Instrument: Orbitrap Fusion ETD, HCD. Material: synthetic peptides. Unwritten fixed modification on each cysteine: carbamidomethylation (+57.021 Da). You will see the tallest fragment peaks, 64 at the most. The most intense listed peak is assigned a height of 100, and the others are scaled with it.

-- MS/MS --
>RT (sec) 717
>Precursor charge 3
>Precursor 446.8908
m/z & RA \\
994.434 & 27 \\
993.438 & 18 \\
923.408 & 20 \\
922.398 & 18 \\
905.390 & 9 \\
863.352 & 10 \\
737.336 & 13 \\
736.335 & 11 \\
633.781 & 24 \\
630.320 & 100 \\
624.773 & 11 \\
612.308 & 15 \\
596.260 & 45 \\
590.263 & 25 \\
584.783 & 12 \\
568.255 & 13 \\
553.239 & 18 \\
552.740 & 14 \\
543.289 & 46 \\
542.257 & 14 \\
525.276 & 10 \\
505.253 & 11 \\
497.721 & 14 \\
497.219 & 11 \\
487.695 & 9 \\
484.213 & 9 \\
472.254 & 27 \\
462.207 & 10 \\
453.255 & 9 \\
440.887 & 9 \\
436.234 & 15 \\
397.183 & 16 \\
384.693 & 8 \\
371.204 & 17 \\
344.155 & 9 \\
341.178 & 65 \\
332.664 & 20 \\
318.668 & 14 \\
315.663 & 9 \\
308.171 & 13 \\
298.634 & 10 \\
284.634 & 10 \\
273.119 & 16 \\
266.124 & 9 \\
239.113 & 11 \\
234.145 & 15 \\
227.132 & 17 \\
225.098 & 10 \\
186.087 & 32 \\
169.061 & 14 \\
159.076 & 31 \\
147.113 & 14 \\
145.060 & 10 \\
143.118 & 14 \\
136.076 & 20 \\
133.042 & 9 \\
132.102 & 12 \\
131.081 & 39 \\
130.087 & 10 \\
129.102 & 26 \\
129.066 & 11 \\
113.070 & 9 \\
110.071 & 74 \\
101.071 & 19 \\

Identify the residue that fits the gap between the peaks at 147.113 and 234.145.
The gap amounts to 87.032; the matching residue is serine (S) at residue mass 87.032.

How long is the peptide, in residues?
Length: 12 residues.

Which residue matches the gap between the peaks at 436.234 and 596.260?
With a residue mass of 160.031, cysteine (C) with carbamidomethylation matches the gap of 160.026.

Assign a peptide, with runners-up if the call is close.
GLHQCLSATHSK
Estimated probability: 0.99

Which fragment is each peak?
* 101.07 = imm. Q
* 110.07 = imm. H
* 129.10 = y1-H2O
* 130.09 = y1-NH3
* 133.04 = imm. C(cam)
* 143.12 = a2
* 147.11 = y1
* 234.15 = y2
* 298.63 = b5²⁺
* 308.17 = b3
* 315.66 = y6²⁺
* 371.20 = y3
* 397.18 = internal SATH
* 436.23 = b4
* 440.89 = prec-H2O³⁺
* 472.25 = y4
* 525.28 = y5-H2O
* 543.29 = y5
* 584.78 = y10²⁺
* 596.26 = b5
* 612.31 = y6-H2O
* 630.32 = y6